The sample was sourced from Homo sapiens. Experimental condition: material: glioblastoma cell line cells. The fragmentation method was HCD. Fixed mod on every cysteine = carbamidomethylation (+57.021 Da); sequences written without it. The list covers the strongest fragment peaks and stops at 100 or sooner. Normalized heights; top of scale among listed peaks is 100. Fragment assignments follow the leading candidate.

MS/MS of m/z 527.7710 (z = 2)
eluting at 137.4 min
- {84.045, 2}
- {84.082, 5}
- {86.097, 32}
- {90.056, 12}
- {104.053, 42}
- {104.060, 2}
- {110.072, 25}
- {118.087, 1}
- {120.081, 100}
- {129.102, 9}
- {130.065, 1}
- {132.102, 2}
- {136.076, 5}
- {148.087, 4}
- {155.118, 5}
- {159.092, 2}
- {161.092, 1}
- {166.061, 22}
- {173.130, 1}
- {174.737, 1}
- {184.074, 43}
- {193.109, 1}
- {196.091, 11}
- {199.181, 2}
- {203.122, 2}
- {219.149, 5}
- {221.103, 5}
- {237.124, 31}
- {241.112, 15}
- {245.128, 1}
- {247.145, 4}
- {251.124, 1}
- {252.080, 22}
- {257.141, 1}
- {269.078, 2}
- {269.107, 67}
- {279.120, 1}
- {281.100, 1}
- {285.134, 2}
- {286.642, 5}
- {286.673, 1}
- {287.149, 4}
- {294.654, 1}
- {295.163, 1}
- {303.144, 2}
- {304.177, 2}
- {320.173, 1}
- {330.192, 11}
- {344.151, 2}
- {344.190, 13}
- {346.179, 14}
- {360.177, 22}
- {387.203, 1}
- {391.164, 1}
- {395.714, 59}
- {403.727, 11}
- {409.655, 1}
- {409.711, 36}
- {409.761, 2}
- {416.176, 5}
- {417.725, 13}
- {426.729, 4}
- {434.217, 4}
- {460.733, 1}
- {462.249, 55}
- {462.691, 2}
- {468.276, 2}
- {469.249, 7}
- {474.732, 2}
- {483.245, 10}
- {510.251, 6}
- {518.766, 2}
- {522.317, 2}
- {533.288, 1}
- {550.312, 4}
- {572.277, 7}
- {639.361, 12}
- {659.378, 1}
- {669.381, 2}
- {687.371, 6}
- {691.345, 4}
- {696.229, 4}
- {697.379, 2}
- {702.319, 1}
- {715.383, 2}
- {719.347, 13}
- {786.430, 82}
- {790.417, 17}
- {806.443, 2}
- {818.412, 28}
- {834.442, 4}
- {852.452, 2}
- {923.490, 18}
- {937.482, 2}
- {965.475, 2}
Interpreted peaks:
90.056  y1
237.124  y2
639.361  y5
786.430  y6
923.490  y7
462.249  y7(2+)
269.107  b2
416.176  b3
572.277  b4
286.642  b4(2+)
719.347  b5
360.177  b5(2+)
818.412  b6
409.711  b6(2+)
965.475  b7
483.245  b7(2+)
702.319  b5-17
474.732  b7-17(2+)
241.112  a2
790.417  a6
937.482  a7
518.766  precursor-18(2+)
219.149  FV-28 internal
247.145  FV internal
257.141  HF-28 internal
285.134  HF internal
304.177  FR internal
550.312  FRFV internal
104.053  imm M
110.072  imm H
120.081  imm F
Potential peptides:
1. MHFRFVFA (very strong, 99%)
Modified residues: none
Chemical formula: C52H71N13O9S
Theoretical neutral mass: 1053.5218 Da
Error: +5.3 ppm
Bond coverage: 7 of 7